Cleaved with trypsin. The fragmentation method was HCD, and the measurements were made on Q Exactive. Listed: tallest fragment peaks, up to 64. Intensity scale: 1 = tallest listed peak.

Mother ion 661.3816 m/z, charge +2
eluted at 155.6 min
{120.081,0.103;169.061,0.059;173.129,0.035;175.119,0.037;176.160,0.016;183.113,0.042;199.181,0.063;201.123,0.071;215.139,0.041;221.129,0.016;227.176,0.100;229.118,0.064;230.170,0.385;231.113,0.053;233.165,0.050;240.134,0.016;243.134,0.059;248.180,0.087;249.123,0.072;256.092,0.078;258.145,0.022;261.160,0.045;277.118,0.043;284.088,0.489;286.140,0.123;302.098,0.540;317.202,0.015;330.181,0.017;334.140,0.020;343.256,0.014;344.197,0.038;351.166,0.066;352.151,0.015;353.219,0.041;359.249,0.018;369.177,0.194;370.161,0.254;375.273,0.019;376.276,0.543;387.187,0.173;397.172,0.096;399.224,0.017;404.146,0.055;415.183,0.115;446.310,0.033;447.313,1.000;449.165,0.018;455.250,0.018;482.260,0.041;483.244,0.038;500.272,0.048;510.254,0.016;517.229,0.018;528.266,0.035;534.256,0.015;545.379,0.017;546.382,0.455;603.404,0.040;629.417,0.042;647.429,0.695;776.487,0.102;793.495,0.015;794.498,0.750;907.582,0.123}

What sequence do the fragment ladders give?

The precursor m/z of 661.3816 at charge 2+ translates to a neutral mass of 1320.749 Da.

y ions: C-terminus first, starting mass water plus a proton (19.018):
y1 376.276: +357.258 = K(+229.16)
y2 447.313: +71.037 = A
y3 546.382: +99.069 = V
y4 647.429: +101.047 = T
y5 794.498: +147.069 = F
y6 907.582: +113.084 = L/I
Step from the last y ion to MH+: 414.17 = an unassigned stretch

b series | from N-terminus | start H+ (1.007):
b ion 302.098: +301.091 = a gap consistent with D + W
b ion 415.183: +113.085 = L/I
b ion 528.266: +113.083 = L/I

What the steps support is [301.091 Da]LLFTVAK[TMT6plex]; they leave the rest open. Leu and Ile weigh the same, so both are written L.

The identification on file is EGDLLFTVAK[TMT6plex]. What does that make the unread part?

EGD accounts for the 301.091 gap (calc. 301.091).
The peptide's calculated mass is 1320.749 Da.

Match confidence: 0.99
Peak assignments: 376.276 is y1 | 447.313 is y2 | 546.382 is y3 | 647.429 is y4 | 794.498 is y5 | 907.582 is y6 | 302.098 is b3 | 415.183 is b4 | 528.266 is b5 | 359.249 is y1-NH3 | 629.417 is y4-H2O | 776.487 is y5-H2O | 169.061 is b2-H2O | 284.088 is b3-H2O | 397.172 is b4-H2O | 510.254 is b5-H2O | 387.187 is a4 | 500.272 is a5 | 173.129 is TV-CO internal | 183.113 is TV-H2O internal | 199.181 is LL-CO internal | 201.123 is TV internal | 221.129 is FT-CO internal | 227.176 is LL internal | 229.118 is DL internal | 231.113 is FT-H2O internal | 233.165 is LF-CO internal | 249.123 is FT internal | 261.160 is LF internal | 286.140 is GDL internal | 399.224 is GDLL internal | 120.081 is F immonium | 230.170 is intact tag